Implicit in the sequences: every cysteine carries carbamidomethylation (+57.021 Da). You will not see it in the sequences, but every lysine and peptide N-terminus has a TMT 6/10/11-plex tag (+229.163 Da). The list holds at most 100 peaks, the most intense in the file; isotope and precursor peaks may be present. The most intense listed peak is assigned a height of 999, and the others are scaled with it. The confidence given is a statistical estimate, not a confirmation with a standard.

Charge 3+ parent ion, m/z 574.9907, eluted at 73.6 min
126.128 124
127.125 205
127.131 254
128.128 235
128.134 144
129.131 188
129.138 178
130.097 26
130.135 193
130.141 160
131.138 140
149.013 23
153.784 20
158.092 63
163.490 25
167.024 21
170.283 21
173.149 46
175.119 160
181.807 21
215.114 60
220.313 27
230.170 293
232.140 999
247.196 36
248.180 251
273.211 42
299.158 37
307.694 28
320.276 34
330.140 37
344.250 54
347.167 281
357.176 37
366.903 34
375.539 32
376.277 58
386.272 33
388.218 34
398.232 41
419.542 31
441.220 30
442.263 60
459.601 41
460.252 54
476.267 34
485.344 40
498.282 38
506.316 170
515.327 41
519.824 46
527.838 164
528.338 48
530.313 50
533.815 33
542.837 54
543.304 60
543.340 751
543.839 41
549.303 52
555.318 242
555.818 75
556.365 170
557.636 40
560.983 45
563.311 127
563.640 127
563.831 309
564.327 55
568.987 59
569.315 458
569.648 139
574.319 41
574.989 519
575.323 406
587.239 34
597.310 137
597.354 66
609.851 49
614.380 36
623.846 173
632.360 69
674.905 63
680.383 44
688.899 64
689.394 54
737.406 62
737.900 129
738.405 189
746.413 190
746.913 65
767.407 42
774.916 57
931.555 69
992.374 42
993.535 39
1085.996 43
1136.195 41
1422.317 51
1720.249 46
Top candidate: RVEQIRDHIN[+0.9840]GR (very high)
Molecular formula: C69[13C]4H124N25[15N]O22
Calculated mass: 1721.9488 Da
Mass error: +0.9 ppm
Matched intensity: 69%
Species: Homo sapiens
Order taken from the database: Q4-R6
Fragment ions: tag reporter = 126.13, tag reporter = 127.13, tag reporter = 127.13, tag reporter = 128.13, tag reporter = 128.13, tag reporter = 129.13, tag reporter = 129.14, tag reporter = 130.14, tag reporter = 130.14, tag reporter = 131.14, y1-NH3 = 158.09, y1 = 175.12, y2-NH3 = 215.11, whole tag = 230.17, y2 = 232.14, y5++ = 299.16, b3++ = 307.69, y3-NH3 = 330.14, y3 = 347.17, VEQ internal = 357.18, b1 = 386.27, y4 = 460.25, b2 = 485.34, b6++ = 506.32, b7-NH3++ = 555.32, b7-NH3++ isotope = 555.82, b7++ = 563.83, b7++ isotope = 564.33, precursor-H2O+++ = 568.99, precursor-NH3+++ = 569.32, precursor-NH3+++ isotope = 569.65, precursor+++ = 574.99, precursor+++ isotope = 575.32, y5 = 597.31, b3-NH3 = 597.35, b3 = 614.38, b8-NH3++ = 623.85, b8++ = 632.36, b9-NH3++ = 680.38, b9++ = 688.90, b9++ isotope = 689.39, b10-H2O++ = 737.41, b10-NH3++ = 737.90, b10-NH3++ isotope = 738.41, b10++ = 746.41, b10++ isotope = 746.91, b11++ = 774.92

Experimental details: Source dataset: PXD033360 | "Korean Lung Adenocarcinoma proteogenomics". Sampled organism(s): Homo sapiens. Recorded for this sample: material: lung tissue; clinical group: never-smoker lung adenocarcinoma without EGFR or ALK alteration; extract: tryptic peptides, high-pH reversed-phase fraction, global proteome; fraction: 4. Protease used: trypsin. The spectra come from Q Exactive, and fragmentation was by HCD.